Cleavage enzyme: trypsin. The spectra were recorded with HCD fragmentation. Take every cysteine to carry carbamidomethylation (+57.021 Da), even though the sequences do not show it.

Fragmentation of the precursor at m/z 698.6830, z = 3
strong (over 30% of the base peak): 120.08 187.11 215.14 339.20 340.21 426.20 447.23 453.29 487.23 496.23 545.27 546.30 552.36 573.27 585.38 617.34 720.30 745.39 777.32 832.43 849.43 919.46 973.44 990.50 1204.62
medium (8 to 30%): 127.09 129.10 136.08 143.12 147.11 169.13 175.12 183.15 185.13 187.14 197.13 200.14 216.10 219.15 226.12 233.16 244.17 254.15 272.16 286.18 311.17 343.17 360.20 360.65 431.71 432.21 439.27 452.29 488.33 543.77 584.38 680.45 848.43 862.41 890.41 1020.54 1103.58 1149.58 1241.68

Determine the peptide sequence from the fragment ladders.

The precursor appears at m/z 698.6830 with charge 3+; its neutral mass is 2093.027 Da.

Starting from water plus a proton (19.018), the y series reads from the C-terminus:
y1 175.12: +156.10 = R
y3 360.20: +185.08 = a gap consistent with A + N, or G + Q
y4 447.23: +87.03 = S
y5 546.30: +99.07 = V
y6 617.34: +71.04 = A
y7 745.39: +128.05 = Q
y8 832.43: +87.04 = S
y9 919.46: +87.03 = S
y10 990.50: +71.04 = A
y11 1103.58: +113.08 = L/I
y12 1204.62: +101.04 = T
Final y -> MH+: 889.41 = residues left unassigned

Starting from a proton (1.007), the b series reads from the N-terminus:
b 720.30: +719.29 = residues left unassigned
b 777.32: +57.02 = G
b 890.41: +113.09 = L/I

From these steps alone: [gap 719.29]GLTLASSQAVS[gap 185.08]R. Each L may be isoleucine.

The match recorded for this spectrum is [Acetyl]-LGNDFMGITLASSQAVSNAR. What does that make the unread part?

- [Acetyl]-LGNDFM: calculated 719.295, observed 719.29
- NA: calculated 185.080, observed 185.08
Total: 2093.021 Da calculated, 2093.027 Da from the precursor.

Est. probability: 99%
Explained peaks: [(120.08, "immonium F"), (175.12, "y1"), (185.13, "a2"), (187.11, "int(VS)"), (187.14, "int(IT-CO)"), (197.13, "int(IT-H2O)"), (215.14, "int(IT)"), (216.10, "int(SQ)"), (254.15, "int(GIT-H2O)"), (272.16, "int(GIT)"), (286.18, "int(TLA)"), (343.17, "y3-NH3"), (360.20, "y3"), (447.23, "y4"), (546.30, "y5"), (617.34, "y6"), (720.30, "b6"), (745.39, "y7"), (777.32, "b7"), (832.43, "y8"), (862.41, "a8"), (890.41, "b8"), (919.46, "y9"), (973.44, "b9-H2O"), (990.50, "y10"), (1103.58, "y11"), (1204.62, "y12")]